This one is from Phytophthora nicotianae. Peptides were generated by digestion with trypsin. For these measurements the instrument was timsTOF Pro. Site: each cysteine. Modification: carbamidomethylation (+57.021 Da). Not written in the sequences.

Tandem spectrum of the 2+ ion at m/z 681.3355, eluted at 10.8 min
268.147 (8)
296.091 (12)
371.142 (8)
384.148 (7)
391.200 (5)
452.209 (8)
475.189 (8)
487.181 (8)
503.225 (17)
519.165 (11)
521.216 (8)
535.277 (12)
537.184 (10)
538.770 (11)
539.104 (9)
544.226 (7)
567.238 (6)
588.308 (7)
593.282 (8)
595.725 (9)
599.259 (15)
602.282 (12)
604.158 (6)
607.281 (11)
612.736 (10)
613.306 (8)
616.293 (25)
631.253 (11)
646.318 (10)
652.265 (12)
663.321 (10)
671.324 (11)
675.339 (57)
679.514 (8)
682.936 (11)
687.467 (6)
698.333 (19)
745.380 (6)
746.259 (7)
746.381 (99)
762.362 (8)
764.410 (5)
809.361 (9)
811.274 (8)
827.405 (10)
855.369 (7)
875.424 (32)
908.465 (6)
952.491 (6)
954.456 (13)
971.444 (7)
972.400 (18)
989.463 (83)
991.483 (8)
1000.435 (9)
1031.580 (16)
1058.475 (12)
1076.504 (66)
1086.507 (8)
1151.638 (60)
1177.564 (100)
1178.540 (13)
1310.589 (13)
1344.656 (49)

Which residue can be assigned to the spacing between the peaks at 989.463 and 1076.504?
They sit 87.041 apart, and that matches serine (S) (residue mass 87.032).

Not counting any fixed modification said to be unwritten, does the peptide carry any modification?
Modifications to report: none.

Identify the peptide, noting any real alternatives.
#1 ALTSNEAVNADTR (99%)

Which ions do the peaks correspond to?
ion	m/z
y3	391.200
b6-NH3	599.259
b6	616.293
y6	675.339
y7	746.381
y8	875.424
b10-NH3	954.456
y9-H2O	971.444
y9	989.463
y10-H2O	1058.475
y10	1076.504
b11	1086.507
y11	1177.564

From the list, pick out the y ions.
y3, y6, y7, y8, y9, y10 and y11.